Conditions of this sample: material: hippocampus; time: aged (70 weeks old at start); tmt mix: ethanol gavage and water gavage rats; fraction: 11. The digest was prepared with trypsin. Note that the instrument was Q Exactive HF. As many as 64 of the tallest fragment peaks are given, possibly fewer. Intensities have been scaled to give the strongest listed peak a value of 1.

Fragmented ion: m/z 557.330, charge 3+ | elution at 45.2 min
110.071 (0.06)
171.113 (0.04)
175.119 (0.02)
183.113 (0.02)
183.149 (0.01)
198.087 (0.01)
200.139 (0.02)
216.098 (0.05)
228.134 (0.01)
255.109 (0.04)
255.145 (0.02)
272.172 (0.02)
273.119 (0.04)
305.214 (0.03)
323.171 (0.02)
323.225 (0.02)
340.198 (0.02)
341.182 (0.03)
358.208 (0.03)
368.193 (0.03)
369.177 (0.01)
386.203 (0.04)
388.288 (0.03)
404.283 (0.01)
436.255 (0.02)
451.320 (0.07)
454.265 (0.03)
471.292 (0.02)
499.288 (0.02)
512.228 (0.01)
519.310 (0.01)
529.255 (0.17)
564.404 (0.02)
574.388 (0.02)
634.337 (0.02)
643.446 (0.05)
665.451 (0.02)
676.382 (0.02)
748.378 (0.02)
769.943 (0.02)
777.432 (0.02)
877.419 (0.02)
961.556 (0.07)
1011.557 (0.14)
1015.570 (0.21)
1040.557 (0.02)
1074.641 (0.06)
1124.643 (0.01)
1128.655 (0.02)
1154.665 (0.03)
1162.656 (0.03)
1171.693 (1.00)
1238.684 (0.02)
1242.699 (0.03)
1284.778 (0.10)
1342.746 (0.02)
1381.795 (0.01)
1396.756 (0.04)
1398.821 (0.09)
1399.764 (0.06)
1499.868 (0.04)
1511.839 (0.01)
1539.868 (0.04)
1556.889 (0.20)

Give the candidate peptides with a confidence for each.
- IGTNLPLK[+304.2071]PC[+57.0215]PR - firm, 99%

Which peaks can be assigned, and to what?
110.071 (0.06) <none>
171.113 (0.04) <b2>
175.119 (0.02) <y1>
183.113 (0.02) <none>
183.149 (0.01) <none>
198.087 (0.01) <internal-TN-H2O>
200.139 (0.02) <internal-NL-CO>
216.098 (0.05) <internal-TN>
228.134 (0.01) <internal-NL>
255.109 (0.04) <internal-GTN-H2O>
255.145 (0.02) <y2-NH3>
272.172 (0.02) <y2>
273.119 (0.04) <internal-GTN>
305.214 (0.03) <whole tag>
323.171 (0.02) <none>
323.225 (0.02) <none>
340.198 (0.02) <none>
341.182 (0.03) <none>
358.208 (0.03) <a4>
368.193 (0.03) <b4-H2O>
369.177 (0.01) <b4-NH3>
386.203 (0.04) <b4>
388.288 (0.03) <none>
404.283 (0.01) <none>
436.255 (0.02) <none>
451.320 (0.07) <none>
454.265 (0.03) <none>
471.292 (0.02) <a5>
499.288 (0.02) <b5>
512.228 (0.01) <y4-NH3>
519.310 (0.01) <none>
529.255 (0.17) <y4>
564.404 (0.02) <none>
574.388 (0.02) <none>
634.337 (0.02) <none>
643.446 (0.05) <internal-PLK[+304.2071]>
665.451 (0.02) <none>
676.382 (0.02) <none>
748.378 (0.02) <none>
769.943 (0.02) <y11-H2O^2+>
777.432 (0.02) <none>
877.419 (0.02) <none>
961.556 (0.07) <y5>
1011.557 (0.14) <none>
1015.570 (0.21) <none>
1040.557 (0.02) <none>
1074.641 (0.06) <y6>
1124.643 (0.01) <none>
1128.655 (0.02) <none>
1154.665 (0.03) <y7-NH3>
1162.656 (0.03) <none>
1171.693 (1.00) <y7>
1238.684 (0.02) <none>
1242.699 (0.03) <none>
1284.778 (0.10) <y8>
1342.746 (0.02) <none>
1381.795 (0.01) <b10-NH3>
1396.756 (0.04) <none>
1398.821 (0.09) <b10>
1399.764 (0.06) <none>
1499.868 (0.04) <y10>
1511.839 (0.01) <none>
1539.868 (0.04) <y11-NH3>
1556.889 (0.20) <y11>

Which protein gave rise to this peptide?
Mitochondrial fission regulator 1-like (Mtfr1l, Q5XII9), residues 25 to 36 (shared; other genes: 1).